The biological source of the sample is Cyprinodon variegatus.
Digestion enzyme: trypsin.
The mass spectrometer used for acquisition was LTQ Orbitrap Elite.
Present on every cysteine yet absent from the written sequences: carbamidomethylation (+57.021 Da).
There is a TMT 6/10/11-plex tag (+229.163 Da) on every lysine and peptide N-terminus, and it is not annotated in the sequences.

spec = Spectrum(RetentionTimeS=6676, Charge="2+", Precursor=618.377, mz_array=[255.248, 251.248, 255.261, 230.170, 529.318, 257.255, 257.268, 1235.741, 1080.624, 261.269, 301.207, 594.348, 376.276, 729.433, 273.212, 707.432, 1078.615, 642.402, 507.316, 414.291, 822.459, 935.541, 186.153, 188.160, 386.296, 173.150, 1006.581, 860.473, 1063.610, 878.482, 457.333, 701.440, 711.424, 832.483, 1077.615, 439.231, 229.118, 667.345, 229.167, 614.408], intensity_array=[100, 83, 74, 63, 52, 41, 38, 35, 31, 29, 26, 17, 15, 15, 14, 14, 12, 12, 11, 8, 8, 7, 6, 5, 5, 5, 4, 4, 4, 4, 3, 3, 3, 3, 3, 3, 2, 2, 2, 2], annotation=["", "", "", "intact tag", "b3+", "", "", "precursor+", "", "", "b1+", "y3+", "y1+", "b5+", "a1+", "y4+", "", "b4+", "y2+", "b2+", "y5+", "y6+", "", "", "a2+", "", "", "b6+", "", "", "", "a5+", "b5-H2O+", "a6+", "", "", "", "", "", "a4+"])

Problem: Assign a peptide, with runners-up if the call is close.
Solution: ALDLSMK [confident, 99%]

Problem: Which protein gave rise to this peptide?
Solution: Cytochrome b-c1 complex subunit 7 (A0A3Q2DEC6), residues 65 to 71.

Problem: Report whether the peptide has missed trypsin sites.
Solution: Missed cleavages: none.

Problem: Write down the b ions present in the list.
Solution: b1, b2, b3, b4, b5 and b6.